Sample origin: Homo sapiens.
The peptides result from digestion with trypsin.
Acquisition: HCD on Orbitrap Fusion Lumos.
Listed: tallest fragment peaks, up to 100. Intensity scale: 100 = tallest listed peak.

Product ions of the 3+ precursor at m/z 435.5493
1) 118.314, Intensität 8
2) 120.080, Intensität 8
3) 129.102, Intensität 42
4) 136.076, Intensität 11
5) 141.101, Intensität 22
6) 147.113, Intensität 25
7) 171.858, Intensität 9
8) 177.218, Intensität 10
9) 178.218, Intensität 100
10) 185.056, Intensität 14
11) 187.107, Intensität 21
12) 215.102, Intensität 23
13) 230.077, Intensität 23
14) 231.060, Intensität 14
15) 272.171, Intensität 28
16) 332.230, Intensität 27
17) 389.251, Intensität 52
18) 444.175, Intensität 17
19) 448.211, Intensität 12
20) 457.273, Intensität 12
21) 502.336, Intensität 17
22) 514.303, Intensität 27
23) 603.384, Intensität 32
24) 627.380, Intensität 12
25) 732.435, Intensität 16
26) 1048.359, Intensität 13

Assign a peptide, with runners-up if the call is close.
1) VDDNEETIK(gg)K [99%]

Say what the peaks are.
129.102 y(1)-H2O+, 147.113 y(1)+, 187.107 a(2)+, 215.102 b(2)+, 389.251 y(2)+, 444.175 b(4)+, 502.336 y(3)+, 603.384 y(4)+, 732.435 y(5)+